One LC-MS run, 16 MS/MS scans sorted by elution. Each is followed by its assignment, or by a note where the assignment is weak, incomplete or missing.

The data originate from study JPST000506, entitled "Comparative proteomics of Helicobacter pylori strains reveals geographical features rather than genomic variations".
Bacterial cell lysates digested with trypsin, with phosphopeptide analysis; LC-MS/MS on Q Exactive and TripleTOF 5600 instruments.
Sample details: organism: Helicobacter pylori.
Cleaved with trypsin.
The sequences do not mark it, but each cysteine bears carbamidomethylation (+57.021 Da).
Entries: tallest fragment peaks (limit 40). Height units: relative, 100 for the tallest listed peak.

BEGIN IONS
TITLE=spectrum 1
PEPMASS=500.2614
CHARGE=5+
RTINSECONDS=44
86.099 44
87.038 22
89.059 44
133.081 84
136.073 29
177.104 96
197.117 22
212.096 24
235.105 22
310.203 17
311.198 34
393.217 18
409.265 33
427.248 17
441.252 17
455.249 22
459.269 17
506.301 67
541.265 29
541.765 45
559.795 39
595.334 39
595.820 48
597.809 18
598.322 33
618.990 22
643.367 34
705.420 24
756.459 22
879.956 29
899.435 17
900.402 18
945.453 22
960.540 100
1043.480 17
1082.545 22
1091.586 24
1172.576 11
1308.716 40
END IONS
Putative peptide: VPVIYEENHLLPM[+15.9949]GFVHLAFR
Match probability: 0.90
Alternative assignments: none in contention
Mods: oxidation on M13
Error: -11.3 ppm
Explained intensity: 24%
Cleavages seen: 6 of 20
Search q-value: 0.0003
Neutral mass: 2496.271 Da
Order not shown by the fragments: V1-H9, P12-V16, A19-R21
Peak annotations: y4 at 506.301; y10^2+ at 595.820; L/I immonium at 86.099; y5 at 643.367; Y immonium at 136.073; b9^2+ at 541.265; y3^2+ at 197.117; y3 at 393.217; b10^2+ at 597.809

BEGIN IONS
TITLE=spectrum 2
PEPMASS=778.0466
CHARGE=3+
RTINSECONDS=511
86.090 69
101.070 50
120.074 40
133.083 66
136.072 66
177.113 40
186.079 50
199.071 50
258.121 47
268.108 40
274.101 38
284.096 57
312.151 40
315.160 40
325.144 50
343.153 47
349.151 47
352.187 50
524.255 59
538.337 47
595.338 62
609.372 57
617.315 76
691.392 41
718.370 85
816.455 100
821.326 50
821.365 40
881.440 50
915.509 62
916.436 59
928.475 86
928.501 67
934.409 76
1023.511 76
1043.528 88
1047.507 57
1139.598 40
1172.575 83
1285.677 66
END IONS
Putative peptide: ENPNHSAAILLEDGFDALLHR
Match probability: 0.90
Alternative assignments: none in contention
Mods: none
Error: -18.3 ppm
Explained intensity: 27%
Cleavages seen: 7 of 20
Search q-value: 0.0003
Neutral mass: 2331.118 Da
Order not shown by the fragments: E1-A8, G14-D16, L18-R21
Peak annotations: y9 at 1043.528; y10 at 1172.575; y8 at 928.501; y11 at 1285.677; b10^2+ at 524.255; b9-H2O at 916.436; y5 at 609.372; b10 at 1047.507; y4 at 538.337; b8 at 821.365

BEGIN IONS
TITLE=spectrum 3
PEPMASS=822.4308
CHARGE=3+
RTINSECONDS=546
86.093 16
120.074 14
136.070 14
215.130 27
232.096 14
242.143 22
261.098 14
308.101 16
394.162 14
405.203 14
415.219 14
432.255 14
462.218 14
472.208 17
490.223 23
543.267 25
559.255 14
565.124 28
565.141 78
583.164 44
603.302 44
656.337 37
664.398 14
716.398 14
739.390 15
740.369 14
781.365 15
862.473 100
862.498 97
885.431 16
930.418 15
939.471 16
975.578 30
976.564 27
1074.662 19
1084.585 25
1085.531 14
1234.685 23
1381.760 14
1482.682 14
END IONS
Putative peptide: TALQELTQAQFCVIPTYQLLK
Match probability: 0.90
Alternative assignments: none in contention
Mods: only the fixed ones
Error: -13.4 ppm
Explained intensity: 32%
Cleavages seen: 7 of 20
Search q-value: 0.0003
Neutral mass: 2464.271 Da
Order not shown by the fragments: T1-E5, L6-Q10, P15-T16, Y17-K21
Peak annotations: y7 at 862.498; y8 at 975.578; b5 at 543.267; PTYQ internal at 490.223; y10 at 1234.685; y9 at 1074.662; b9-NH3 at 939.471; L/I immonium at 86.093; b7-H2O at 739.390; b7-NH3 at 740.369; y11 at 1381.760; PTYQLL internal at 716.398; y5 at 664.398

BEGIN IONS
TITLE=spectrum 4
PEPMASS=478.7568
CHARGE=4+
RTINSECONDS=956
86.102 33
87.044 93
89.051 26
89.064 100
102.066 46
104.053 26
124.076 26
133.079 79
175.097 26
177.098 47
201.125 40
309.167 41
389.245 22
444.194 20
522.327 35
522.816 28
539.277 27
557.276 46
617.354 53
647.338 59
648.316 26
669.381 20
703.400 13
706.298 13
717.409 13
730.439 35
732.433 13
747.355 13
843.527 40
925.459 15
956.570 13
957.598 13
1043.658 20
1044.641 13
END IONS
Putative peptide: TTTASLMYSLLLDLNKK
Match probability: 0.90
Alternative assignments: none in contention
Mods: none
Error: -21.2 ppm
Explained intensity: 23%
Cleavages seen: 6 of 16
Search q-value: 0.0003
Neutral mass: 1910.998 Da
Order not shown by the fragments: T1-L6, M7-Y8, S9-L10, D13-L14, N15-K17
Peak annotations: y5 at 617.354; y7 at 843.527; y9^2+ at 522.327; y6 at 730.439; M immonium at 104.053; y3 at 389.245; y11^2+ at 669.381; y9 at 1043.658; y12-NH3^2+ at 717.409

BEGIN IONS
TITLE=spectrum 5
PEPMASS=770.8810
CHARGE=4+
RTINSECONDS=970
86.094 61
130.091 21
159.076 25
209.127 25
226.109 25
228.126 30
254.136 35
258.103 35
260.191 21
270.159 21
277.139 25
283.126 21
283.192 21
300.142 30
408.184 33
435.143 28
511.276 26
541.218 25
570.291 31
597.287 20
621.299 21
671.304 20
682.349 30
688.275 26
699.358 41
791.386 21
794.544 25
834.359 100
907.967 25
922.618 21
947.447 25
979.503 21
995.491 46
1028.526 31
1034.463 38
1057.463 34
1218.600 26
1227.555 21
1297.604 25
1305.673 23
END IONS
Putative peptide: QEPAPVVEEKPAVESGTIIASIYFDFDK via the M+1 peak
Match probability: 0.50
Alternative assignments: EEPAPVVEEKPAVESGTIIASIYFDFDK - 0.10
More than one peptide fits the precursor and some of the fragments.
Neutral mass: 3079.495 Da (M+1 peak)
Peak annotations under the best match: y6 at 834.359; L/I immonium at 86.094; y8 at 1034.463; b4-H2O at 408.184; y10 at 1218.600; y7 at 947.447; b19-NH3^2+ at 979.503; y5 at 671.304

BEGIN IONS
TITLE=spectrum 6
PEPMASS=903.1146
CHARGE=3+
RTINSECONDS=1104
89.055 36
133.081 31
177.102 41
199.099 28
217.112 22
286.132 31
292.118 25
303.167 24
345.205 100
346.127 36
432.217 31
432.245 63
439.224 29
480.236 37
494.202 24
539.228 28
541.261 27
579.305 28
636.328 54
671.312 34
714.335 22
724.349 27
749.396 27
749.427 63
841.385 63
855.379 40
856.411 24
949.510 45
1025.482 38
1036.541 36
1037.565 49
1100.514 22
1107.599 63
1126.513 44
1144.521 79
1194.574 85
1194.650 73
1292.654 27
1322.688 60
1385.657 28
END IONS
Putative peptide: SPTPPPFMTSTLQQSASSLLGFSPTK
Match probability: 0.90
Alternative assignments: none in contention
Mods: none
Error: -13.1 ppm
Explained intensity: 48%
Cleavages seen: 12 of 25
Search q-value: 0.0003
Neutral mass: 2706.322 Da
Order not shown by the fragments: S1-P5, P6-F7, M8-T11, L12-Q13, S17-L19, P24-K26
Peak annotations: y3 at 345.205; b11 at 1144.521; y12 at 1194.650; y4 at 432.245; y7 at 749.427; y11 at 1107.599; y13 at 1322.688; y6 at 636.328; b11-H2O at 1126.513; b10-H2O at 1025.482; b5 at 480.236; y10 at 1036.541; y5 at 579.305; b13 at 1385.657; b7 at 724.349

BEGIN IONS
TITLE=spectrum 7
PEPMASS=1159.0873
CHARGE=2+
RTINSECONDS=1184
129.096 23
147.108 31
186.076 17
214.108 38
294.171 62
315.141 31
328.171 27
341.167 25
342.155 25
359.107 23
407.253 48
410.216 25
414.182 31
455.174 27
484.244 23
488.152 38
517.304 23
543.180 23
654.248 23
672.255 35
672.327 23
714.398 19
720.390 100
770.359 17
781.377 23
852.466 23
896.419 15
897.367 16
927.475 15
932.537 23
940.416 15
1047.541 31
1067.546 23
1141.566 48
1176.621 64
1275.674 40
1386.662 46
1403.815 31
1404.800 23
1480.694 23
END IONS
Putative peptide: ALNDEELEKVEDLVNAQIFK
Match probability: 0.60
Alternative assignments: none in contention
Neutral mass: 2316.160 Da
Peak annotations: y6 at 720.390; y10 at 1176.621; b10 at 1141.566; y11 at 1275.674; y12 at 1403.815; y8 at 932.537; b13-H2O at 1480.694; b8-NH3 at 897.367

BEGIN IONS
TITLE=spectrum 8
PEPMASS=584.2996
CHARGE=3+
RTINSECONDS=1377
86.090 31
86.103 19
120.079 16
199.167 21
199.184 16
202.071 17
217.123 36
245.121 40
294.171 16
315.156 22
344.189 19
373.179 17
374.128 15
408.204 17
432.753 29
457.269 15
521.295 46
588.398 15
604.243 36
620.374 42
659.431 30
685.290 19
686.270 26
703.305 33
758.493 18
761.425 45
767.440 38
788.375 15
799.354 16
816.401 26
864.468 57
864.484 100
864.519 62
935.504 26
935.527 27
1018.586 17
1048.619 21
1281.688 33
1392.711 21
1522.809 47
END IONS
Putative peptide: SNIECVIAPFVLNFK
Match probability: 0.90
Alternative assignments: none in contention
Mods: only the fixed ones
Error: -20.2 ppm
Explained intensity: 37%
Cleavages seen: 6 of 14
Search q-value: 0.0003
Neutral mass: 1749.877 Da
Order not shown by the fragments: S1-C5, V11-K15
Peak annotations: y7 at 864.484; y5 at 620.374; y6 at 767.440; b5 at 604.243; b6 at 703.305; y7^2+ at 432.753; y8 at 935.527; b6-NH3 at 686.270; b7 at 816.401; y9 at 1048.619; b6-H2O at 685.290; F immonium at 120.079; b7-NH3 at 799.354

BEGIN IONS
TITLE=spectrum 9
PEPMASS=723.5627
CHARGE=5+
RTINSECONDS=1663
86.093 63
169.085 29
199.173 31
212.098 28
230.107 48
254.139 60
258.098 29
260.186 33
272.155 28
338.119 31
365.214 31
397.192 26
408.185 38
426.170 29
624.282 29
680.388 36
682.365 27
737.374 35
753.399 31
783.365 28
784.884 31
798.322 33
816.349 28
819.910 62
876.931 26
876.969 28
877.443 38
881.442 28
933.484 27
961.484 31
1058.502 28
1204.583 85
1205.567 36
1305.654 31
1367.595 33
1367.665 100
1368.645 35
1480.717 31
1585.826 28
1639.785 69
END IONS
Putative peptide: QEPAPVVEEKPAVESGTIIASIYFDFDKYEIK via the M+1 peak
Match probability: 0.35
Alternative assignments: EEPAPVVEEKPAVESGTIIASIYFDFDKYEIK - 0.20
More than one peptide fits the precursor and some of the fragments.
Neutral mass: 3612.777 Da (M+1 peak)
Peak annotations under the best match: y10 at 1367.665; y9 at 1204.583; y13^2+ at 819.910; b4-H2O at 408.185; y5 at 680.388; PAPV internal at 365.214; y11 at 1480.717; y28-NH3^2+ at 1585.826

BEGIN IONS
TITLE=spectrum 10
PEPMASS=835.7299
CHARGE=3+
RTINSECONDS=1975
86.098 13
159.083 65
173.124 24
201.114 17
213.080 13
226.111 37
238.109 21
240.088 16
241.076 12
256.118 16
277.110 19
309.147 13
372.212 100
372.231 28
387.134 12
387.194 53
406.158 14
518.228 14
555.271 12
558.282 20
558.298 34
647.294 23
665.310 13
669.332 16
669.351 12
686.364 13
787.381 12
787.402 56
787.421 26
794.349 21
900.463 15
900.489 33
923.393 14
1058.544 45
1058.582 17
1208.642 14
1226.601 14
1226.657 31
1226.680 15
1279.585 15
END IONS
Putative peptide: SLWMFEEQIDPASALTQWPQK
Match probability: 0.99
Alternative assignments: none in contention
Mods: none
Error: -14.6 ppm
Explained intensity: 37%
Cleavages seen: 10 of 20
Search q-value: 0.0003
Neutral mass: 2504.168 Da
Order not shown by the fragments: S1-F5, Q8-D10, P11-A12, S13-A14, P19-K21
Peak annotations: y6 at 787.402; y4 at 558.298; y7 at 900.489; y11 at 1226.657; y3 at 372.231; b5-H2O at 647.294; b6 at 794.349; y9 at 1058.582; y5-NH3 at 669.332; b10 at 1279.585; b7 at 923.393; FEE internal at 406.158; y11-H2O at 1208.642; y5 at 686.364; b5 at 665.310; L/I immonium at 86.098

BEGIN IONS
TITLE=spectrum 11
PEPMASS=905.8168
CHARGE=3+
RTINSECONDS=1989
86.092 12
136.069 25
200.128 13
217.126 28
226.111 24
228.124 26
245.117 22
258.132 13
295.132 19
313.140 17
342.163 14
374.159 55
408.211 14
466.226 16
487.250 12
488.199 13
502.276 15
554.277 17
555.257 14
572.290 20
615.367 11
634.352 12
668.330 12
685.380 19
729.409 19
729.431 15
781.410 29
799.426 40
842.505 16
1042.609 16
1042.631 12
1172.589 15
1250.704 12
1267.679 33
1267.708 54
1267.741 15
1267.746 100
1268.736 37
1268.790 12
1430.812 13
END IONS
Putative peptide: QVSSVALNPFELYPQSLINLNIQK
Match probability: 0.90
Alternative assignments: none in contention
Mods: none
Error: -13.2 ppm
Explained intensity: 25%
Cleavages seen: 8 of 23
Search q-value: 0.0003
Neutral mass: 2714.429 Da
Order not shown by the fragments: Q1-L7, P9-E11, P14-Q15, S16-L17, N19-K24
Peak annotations: b8 at 799.426; b12-H2O at 1267.679; b8-H2O at 781.410; b7 at 685.380; y7 at 842.505; y11 at 1267.741; y6 at 729.431; b11 at 1172.589; y12 at 1430.812; y11-NH3 at 1250.704; y9 at 1042.631

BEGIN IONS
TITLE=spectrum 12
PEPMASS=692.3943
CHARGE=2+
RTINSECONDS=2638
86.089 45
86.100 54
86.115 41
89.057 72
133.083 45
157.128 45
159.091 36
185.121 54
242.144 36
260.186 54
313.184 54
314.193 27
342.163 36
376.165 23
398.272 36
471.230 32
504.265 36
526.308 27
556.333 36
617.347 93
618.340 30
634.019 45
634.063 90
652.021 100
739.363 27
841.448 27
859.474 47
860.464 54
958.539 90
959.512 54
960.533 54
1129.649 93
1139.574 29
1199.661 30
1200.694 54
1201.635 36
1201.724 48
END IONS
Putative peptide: AIAGLVEILDELK
Match probability: 0.90
Alternative assignments: none in contention
Mods: none
Error: -20.2 ppm
Explained intensity: 18%
Cleavages seen: 5 of 12
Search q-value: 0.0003
Neutral mass: 1382.774 Da
Order not shown by the fragments: A1-G4, E7-I8, D10-K13
Peak annotations: y5 at 617.347; y8 at 958.539; b4 at 313.184; y7 at 859.474; y4 at 504.265

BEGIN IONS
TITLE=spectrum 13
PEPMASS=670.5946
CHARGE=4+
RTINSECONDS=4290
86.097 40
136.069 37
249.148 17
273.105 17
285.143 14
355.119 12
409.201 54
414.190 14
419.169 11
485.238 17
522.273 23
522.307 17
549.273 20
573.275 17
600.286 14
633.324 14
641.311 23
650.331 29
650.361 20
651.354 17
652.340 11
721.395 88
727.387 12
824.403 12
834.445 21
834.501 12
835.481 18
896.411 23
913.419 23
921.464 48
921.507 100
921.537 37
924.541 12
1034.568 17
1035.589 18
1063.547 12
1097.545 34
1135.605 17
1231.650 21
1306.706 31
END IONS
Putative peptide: GVQENLNSALALYGNTISLAQLYAR
Match probability: 0.90
Alternative assignments: none in contention
Mods: none
Error: -19.9 ppm
Explained intensity: 38%
Cleavages seen: 6 of 24
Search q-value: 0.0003
Neutral mass: 2678.349 Da
Order not shown by the fragments: G1-A11, L12-Y13, G14-I17, S18-L19, L22-R25
Peak annotations: y8 at 921.507; y6 at 721.395; L/I immonium at 86.097; b11 at 1097.545; y12 at 1306.706; b9-NH3 at 896.411; y5 at 650.361; y4 at 522.307; y5-NH3 at 633.324; b8-H2O at 824.403

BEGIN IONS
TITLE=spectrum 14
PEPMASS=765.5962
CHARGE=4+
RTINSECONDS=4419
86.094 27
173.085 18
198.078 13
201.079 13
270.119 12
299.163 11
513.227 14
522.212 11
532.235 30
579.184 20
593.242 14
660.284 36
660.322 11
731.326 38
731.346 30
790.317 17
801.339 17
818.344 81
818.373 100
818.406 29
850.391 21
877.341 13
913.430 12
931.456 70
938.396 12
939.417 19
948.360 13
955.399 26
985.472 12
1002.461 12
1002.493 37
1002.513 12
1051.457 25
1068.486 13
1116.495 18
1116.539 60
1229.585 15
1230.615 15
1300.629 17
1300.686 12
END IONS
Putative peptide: AESAYAFNTLIASCMEALNALSAQNNER
Match probability: 0.90
Alternative assignments: none in contention
Mods: only the fixed ones
Error: -18.5 ppm
Explained intensity: 48%
Cleavages seen: 9 of 27
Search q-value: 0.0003
Neutral mass: 3058.356 Da
Order not shown by the fragments: A1-Y5, A6-T9, I11-E16, A17-L18, A23-R28
Peak annotations: y7 at 818.373; y8 at 931.456; y10 at 1116.539; y9 at 1002.493; y6 at 731.346; L/I immonium at 86.094; b9 at 955.399; b10-NH3 at 1051.457; y7-NH3 at 801.339; b10 at 1068.486; b9-NH3 at 938.396; y12 at 1300.686; y8-H2O at 913.430; y9-NH3 at 985.472; b5 at 522.212

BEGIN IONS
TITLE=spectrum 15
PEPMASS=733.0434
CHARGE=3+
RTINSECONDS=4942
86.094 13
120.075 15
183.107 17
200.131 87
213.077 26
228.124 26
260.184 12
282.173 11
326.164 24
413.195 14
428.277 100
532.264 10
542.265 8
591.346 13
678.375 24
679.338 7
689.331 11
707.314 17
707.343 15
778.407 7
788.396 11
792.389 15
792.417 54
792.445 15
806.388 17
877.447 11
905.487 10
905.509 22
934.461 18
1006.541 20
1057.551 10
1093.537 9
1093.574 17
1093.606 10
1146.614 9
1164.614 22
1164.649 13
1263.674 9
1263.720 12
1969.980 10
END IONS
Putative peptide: NLPDLSFFVASTLNSYPALK
Match probability: 0.90
Alternative assignments: none in contention
Mods: none
Error: -17.4 ppm
Explained intensity: 43%
Cleavages seen: 10 of 19
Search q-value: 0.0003
Neutral mass: 2196.108 Da
Order not shown by the fragments: N1-L2, P3-F8, P17-K20
Peak annotations: y4 at 428.277; y7 at 792.417; y6 at 678.375; y8 at 905.509; y11 at 1164.614; y9 at 1006.541; b8 at 934.461; y10 at 1093.574; y5 at 591.346; L/I immonium at 86.094; y18 at 1969.980; y12 at 1263.674; y11-H2O at 1146.614

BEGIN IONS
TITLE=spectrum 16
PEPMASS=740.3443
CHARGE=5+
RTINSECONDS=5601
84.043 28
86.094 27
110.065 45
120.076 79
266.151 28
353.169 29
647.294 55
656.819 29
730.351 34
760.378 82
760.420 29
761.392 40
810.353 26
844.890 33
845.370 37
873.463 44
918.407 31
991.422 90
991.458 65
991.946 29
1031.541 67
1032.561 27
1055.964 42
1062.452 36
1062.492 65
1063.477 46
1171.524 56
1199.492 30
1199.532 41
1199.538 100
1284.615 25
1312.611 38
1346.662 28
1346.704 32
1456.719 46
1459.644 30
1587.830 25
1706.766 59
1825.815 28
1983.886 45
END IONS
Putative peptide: VREFTQDDAHIFCSFEQIQSEVSAILDFTHK
Match probability: 0.90
Alternative assignments: none in contention
Mods: only the fixed ones
Error: -18.0 ppm
Explained intensity: 49%
Cleavages seen: 12 of 30
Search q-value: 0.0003
Neutral mass: 3696.685 Da
Order not shown by the fragments: V1-Q6, F15-E16, I18-Q19, S20-V22, S23-K31
Peak annotations: b10 at 1199.538; y9 at 1031.541; b8 at 991.458; b9 at 1062.492; b14 at 1706.766; y13-H2O at 1456.719; b17^2+ at 1055.964; b6 at 761.392; b11 at 1312.611; b14-NH3^2+ at 845.370; b12^2+ at 730.351; b14-H2O^2+ at 844.890; y12 at 1346.704; b15-H2O^2+ at 918.407; b11^2+ at 656.819; b16^2+ at 991.946; E-H2O immonium at 84.043; L/I immonium at 86.094; b13^2+ at 810.353; y14 at 1587.830